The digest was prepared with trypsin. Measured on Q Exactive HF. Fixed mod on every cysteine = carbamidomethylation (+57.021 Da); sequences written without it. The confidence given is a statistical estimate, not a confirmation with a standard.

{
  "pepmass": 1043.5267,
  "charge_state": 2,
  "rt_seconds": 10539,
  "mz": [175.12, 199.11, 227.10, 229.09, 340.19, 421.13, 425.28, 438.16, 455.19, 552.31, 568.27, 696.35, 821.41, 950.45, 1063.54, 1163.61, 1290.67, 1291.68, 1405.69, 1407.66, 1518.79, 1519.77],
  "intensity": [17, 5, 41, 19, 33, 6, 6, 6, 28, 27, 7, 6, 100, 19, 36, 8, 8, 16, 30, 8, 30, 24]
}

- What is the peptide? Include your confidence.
  NNPEIIDQVLEPGDYTLR (confidence 99%)

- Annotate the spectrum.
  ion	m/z
y1	175.12
internal PE-CO	199.11
internal PE	227.10
b2	229.09
internal PEI	340.19
b4-NH3	438.16
b4	455.19
y4	552.31
b5	568.27
internal PEIIDQ	696.35
y7	821.41
y8	950.45
y9	1063.54
y11	1290.67
y12	1405.69
y13	1518.79